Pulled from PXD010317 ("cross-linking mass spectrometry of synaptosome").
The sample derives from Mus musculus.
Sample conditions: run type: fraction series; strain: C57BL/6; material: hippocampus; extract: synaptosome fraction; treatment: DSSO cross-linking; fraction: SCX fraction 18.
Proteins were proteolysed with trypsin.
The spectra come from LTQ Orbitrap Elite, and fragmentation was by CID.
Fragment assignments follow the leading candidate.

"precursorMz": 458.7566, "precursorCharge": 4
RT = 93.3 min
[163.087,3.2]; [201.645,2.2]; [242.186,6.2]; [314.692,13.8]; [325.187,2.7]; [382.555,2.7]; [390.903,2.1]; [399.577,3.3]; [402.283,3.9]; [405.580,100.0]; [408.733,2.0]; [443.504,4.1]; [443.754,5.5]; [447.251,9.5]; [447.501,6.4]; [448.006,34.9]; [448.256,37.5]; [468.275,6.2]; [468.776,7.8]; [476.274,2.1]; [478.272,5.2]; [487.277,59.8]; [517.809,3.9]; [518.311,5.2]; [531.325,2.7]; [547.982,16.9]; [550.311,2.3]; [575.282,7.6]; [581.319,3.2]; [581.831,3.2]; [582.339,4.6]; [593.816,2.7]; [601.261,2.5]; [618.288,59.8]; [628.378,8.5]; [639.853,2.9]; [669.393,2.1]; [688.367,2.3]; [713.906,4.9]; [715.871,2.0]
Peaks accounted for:
405.580: y10+++
618.288: b5
487.277: y8++
547.982: y14+++
314.692: y5++
628.378: y5
242.186: internal LK
478.272: y8-H2O++
713.906: y12++
402.283: y3
163.087: a1
531.325: y4
325.187: y8+++
593.816: b10-H2O++
601.261: b5-NH3
201.645: y3++
476.274: y12+++
715.871: b12++
Possible peptides:
1. (+43.01)-FSKPDLKPFTPEVRK - 85%
2. anything else - 15%
Mods: carbamylation on the N-terminus
Elemental formula: C85H134N22O23
Calculated monoisotopic mass: 1830.9992 Da
Mass error: -1.0 ppm
Intensity explained: 65%
Species: Mus musculus
Precursor neutral mass: 1830.997 Da
Residues whose order the peaks leave open: S2-K3, P4-D5, L6-K7, P8-T10, V13-K15